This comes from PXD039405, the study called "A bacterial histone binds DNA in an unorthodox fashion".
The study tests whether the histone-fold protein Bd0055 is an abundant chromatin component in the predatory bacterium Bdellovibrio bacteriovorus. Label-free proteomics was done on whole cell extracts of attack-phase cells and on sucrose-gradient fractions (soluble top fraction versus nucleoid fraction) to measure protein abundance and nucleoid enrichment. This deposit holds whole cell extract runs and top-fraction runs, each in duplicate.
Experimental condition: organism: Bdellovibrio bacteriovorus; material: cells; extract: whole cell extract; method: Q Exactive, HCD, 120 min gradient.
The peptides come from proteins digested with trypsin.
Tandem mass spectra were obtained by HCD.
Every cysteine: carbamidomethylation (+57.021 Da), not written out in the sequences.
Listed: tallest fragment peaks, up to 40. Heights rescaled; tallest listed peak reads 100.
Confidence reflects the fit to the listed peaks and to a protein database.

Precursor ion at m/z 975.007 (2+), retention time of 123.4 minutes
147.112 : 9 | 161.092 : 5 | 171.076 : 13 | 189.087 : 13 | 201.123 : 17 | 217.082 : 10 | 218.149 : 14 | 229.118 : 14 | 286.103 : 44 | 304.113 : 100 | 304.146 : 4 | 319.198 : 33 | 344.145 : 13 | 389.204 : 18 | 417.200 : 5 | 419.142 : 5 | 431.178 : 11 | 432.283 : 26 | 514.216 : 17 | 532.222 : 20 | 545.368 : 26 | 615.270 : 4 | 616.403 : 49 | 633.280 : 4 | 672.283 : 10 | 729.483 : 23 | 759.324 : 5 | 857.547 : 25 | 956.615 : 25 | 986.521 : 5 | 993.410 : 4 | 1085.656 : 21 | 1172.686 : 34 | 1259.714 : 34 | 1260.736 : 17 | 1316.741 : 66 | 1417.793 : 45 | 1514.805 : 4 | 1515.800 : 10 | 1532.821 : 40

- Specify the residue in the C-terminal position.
  Lysine [K].

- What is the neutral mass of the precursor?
  Mass (neutral) 1947.999 Da, computed as (m/z − 1.00728) × 2.

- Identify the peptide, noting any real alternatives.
  TSDLDTGSSEVQIALLTAK
Estimated confidence: 0.99
Next best: n/a

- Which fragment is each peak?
  147.112 (y1 +K), 218.149 (y2 +A), 319.198 (y3 +T), 432.283 (y4 +L), 545.368 (y5 +L), 616.403 (y6 +A), 729.483 (y7 +I), 857.547 (y8 +Q), 956.615 (y9 +V), 1085.656 (y10 +E), 1172.686 (y11 +S), 1259.714 (y12 +S), 1316.741 (y13 +G), 1417.793 (y14 +T), 1532.821 (y15 +D), 189.087 (b2 +TS), 304.113 (b3 +D), 417.200 (b4 +L), 532.222 (b5 +D), 633.280 (b6 +T), 993.410 (b10), 201.123 (y2-17), 1514.805 (y15-18), 1515.800 (y15-17), 171.076 (b2-18), 286.103 (b3-18), 514.216 (b5-18), 615.270 (b6-18), 672.283 (b7-18), 759.324 (b8-18), 161.092 (a2), 389.204 (a4), 217.082 (DT internal), 229.118 (DL internal), 344.145 (DLD internal), 431.178 (SDLD internal)